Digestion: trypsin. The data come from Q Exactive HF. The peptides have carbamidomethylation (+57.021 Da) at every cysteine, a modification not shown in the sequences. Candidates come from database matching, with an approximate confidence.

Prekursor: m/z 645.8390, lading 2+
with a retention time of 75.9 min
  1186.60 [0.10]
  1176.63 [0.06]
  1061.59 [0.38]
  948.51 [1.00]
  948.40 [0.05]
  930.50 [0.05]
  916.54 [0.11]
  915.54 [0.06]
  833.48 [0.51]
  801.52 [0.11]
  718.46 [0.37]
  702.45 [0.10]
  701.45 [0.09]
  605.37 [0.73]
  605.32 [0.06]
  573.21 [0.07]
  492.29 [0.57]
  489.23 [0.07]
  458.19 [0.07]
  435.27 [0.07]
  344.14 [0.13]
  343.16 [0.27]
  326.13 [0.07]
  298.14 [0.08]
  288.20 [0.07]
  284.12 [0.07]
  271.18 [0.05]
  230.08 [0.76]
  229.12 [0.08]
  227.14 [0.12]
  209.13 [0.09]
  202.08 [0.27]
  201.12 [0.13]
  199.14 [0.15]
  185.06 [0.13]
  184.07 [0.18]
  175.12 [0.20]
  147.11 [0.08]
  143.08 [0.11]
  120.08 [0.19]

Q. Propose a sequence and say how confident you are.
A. NDLDDILGFLR - near certain, 99%

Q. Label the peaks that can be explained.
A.
175.12  y1 +R
288.20  y2 +L
435.27  y3 +F
492.29  y4 +G
605.37  y5 +L
718.46  y6 +I
833.48  y7 +D
948.51  y8 +D
1061.59  y9 +L
1176.63  y10 +D
230.08  b2 +ND
343.16  b3 +L
458.19  b4 +D
573.21  b5 +D
271.18  y2-NH3
930.50  y8-H2O
326.13  b3-NH3
202.08  a2
201.12  int. DL-CO
229.12  int. DL
344.14  int. DLD
120.08  F immonium

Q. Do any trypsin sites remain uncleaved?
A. There are none.

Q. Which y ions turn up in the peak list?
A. y1, y2, y3, y4, y5, y6, y7, y8, y9 and y10.

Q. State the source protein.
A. NACHT domain- and WD repeat-containing protein 1-like isoform X1 (LOC116288205, A0A6P8H377, Actinia tenebrosa), residues 842 to 852 (not unique: other genes encoding it, 1).

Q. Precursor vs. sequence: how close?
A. Theory gives m/z 645.8381; the error is then +1.5 ppm.